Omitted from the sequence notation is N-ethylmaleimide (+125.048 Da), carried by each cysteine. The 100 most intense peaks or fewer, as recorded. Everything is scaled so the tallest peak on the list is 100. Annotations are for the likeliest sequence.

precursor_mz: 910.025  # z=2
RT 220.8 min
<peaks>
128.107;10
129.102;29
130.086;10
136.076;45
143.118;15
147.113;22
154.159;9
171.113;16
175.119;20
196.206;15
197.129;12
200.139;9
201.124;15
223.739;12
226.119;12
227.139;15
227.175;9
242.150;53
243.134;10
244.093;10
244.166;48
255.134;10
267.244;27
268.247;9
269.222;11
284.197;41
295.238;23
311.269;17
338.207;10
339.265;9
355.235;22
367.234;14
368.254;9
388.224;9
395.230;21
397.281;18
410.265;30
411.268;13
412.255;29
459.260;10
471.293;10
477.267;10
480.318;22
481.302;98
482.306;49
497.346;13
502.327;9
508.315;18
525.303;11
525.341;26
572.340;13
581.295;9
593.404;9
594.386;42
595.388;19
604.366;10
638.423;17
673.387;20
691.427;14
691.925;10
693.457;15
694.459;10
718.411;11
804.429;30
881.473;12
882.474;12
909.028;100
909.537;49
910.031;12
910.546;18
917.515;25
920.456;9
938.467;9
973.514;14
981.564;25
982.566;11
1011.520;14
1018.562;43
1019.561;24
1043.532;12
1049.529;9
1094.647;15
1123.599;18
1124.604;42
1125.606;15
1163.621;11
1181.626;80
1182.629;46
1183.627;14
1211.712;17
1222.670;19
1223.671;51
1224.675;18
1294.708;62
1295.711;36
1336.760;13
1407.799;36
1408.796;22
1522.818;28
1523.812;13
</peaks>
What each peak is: y1 147.113 | y2 244.166 | y4 471.293 | y5 572.340 | y6 673.387 | y7 804.429 | y8 917.515 | y8(2+) 459.260 | y9 1018.562 | y10 1181.626 | y11 1294.708 | y12 1407.799 | b2 171.113 | b3 284.197 | b4 412.255 | b5 525.341 | b6 638.423 | y1-18 129.102 | y1-17 130.086 | y2-17 227.139 | y10-18 1163.621 | b4-17 395.230 | b5-17 508.315 | a2 143.118 | a5 497.346 | internal-ILQ 355.235 | Imm-Y 136.076 | y9 iso1 1019.561 | y10 iso1 1182.629 | y10 iso2 1183.627 | y11 iso1 1295.711 | y12 iso1 1408.796
Candidate sequences:
  GILQLLYTLMTTNLPK: very strong, 99%
Calculated mass: 1818.0325 Da
Backbone bonds with an ion: 13 of 15
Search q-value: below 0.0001
Taxon: Drosophila melanogaster
Precursor neutral mass: 1818.035 Da

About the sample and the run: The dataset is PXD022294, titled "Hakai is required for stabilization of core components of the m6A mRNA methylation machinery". The sample was obtained from Drosophila melanogaster. The sample: strain: S2R+; material: cells; genotype: control knockdown (lacZ dsRNA). Cleaved with trypsin. The mass spectrometer used was Q Exactive Plus, with HCD as the fragmentation method.